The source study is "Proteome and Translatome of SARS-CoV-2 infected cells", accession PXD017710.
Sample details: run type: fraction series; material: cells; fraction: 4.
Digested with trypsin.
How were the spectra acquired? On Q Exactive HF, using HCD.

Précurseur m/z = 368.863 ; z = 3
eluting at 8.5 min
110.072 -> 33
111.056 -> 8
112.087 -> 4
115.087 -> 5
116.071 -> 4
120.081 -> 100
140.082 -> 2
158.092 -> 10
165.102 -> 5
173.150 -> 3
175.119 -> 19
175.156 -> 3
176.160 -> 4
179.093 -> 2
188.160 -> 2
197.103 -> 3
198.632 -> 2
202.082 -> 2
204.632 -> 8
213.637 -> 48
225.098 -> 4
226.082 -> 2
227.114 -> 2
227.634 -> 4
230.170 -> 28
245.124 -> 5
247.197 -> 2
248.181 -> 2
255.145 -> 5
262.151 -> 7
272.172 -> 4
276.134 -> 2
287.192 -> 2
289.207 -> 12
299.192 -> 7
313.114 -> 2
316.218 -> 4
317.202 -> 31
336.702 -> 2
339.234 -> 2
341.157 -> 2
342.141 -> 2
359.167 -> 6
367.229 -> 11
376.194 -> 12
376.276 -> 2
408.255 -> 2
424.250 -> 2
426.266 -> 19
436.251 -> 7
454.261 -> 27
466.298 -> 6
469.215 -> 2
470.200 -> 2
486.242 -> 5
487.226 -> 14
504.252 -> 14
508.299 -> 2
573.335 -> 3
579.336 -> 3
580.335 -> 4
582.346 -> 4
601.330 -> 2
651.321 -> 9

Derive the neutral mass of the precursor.
The m/z less the proton mass (1.00728), all multiplied by 3, is 1103.567 Da.

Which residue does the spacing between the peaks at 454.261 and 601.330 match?
Peak-to-peak difference 147.069; matches phenylalanine (F), residue mass 147.068.

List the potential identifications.
(+229.16)-SHFQNSR, probability 0.99

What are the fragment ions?
Imm-F = 120.081, Imm-H = 110.072, b1+ = 317.202, whole tag = 230.170, b2+ = 454.261, a2+ = 426.266, y1+ = 175.119, y4-NH3+ = 487.226, y4+ = 504.252, y3+ = 376.194, a1+ = 289.207, y1-NH3+ = 158.092, y5+ = 651.321, b2-H2O+ = 436.251, y2+ = 262.151, y3-NH3+ = 359.167, y2-NH3+ = 245.124, y4-H2O+ = 486.242, Imm-R-NH3 = 112.087, b2++ = 227.634, a3+ = 573.335, internal FQ = 276.134, b3+ = 601.330, internal NS = 202.082

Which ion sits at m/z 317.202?
Ion: b1+. m/z: 317.202. Corresponds to the first residue (S), charge 1+.

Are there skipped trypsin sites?
It has none.

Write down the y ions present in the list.
y1, y2, y3, y4 and y5.